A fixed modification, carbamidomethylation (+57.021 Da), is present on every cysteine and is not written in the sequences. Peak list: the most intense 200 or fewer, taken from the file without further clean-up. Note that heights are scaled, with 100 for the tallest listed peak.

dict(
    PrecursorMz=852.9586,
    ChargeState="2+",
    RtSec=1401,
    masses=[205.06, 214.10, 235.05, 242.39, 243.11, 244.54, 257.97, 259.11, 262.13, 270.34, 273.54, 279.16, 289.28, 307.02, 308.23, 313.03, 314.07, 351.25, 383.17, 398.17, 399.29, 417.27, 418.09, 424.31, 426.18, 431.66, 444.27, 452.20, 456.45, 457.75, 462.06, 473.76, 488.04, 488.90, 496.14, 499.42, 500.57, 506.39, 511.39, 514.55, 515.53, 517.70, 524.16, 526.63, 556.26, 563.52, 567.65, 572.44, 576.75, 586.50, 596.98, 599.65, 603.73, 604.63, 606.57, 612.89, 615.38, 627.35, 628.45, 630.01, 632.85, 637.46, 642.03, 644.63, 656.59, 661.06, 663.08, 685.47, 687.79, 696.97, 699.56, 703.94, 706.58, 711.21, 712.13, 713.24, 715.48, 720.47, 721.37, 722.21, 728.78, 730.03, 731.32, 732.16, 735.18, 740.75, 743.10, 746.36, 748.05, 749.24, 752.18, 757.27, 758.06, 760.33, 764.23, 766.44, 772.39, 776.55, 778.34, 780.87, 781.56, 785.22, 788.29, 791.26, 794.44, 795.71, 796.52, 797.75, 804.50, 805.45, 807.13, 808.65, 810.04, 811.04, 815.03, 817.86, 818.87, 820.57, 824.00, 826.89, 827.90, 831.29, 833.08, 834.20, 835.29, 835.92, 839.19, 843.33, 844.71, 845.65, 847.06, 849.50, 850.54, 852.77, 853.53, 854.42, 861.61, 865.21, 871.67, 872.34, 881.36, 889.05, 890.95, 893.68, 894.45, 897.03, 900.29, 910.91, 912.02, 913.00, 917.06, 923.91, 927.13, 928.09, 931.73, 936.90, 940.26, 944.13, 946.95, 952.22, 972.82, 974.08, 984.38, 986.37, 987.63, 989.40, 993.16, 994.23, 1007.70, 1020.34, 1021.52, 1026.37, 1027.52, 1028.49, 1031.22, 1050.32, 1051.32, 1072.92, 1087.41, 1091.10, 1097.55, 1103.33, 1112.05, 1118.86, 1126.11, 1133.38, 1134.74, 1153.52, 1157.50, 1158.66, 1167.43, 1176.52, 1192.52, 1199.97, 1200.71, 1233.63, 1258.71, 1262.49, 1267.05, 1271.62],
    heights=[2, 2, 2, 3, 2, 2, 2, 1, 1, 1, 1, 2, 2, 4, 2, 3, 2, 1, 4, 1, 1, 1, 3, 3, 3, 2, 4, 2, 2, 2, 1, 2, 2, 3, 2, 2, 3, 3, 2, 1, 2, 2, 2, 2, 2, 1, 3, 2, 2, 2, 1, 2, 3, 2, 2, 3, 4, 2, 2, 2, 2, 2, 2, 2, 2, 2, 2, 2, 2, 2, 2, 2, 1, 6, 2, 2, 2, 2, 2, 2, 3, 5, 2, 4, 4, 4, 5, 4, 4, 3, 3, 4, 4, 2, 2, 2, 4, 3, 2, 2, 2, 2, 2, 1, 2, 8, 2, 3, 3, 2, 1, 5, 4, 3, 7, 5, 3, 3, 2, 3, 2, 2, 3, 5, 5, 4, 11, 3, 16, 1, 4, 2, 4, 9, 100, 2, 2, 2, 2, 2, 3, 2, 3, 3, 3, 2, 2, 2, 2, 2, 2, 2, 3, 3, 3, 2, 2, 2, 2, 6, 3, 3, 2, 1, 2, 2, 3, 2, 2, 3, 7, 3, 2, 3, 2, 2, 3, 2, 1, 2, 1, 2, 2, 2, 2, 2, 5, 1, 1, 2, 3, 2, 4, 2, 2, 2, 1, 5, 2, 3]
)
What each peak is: [(307.02, "y2+"), (506.39, "y4+"), (720.47, "y6+"), (834.20, "y7+"), (795.71, "y13++"), (444.27, "b4+"), (572.44, "b5+"), (685.47, "b6+"), (426.18, "b4-H2O+")]
Candidates:
1. DKSIKLWNTLAQCK (95%)
Mods: only the fixed ones
Molecular formula: C75H125N21O22S
Matched intensity: 5%
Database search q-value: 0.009
Source protein: Small ribosomal subunit protein RACK1 (rack-1, Q21215)
Position in protein: 132-145
Organism: Caenorhabditis elegans
Precursor neutral mass: 1703.903 Da

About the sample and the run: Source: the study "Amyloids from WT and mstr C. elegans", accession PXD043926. Species sampled: Caenorhabditis elegans. Sample conditions: strain: N2; genotype: wild type; material: whole worms; time: young adult; extract: amyloid enrichment (water-recovered, NaCl-precipitated insoluble fraction). Digestion: trypsin. For these measurements the instrument was Orbitrap Fusion Lumos and fragmentation was done by HCD. Fragment masses are of low resolution, good to about 0.5 m/z.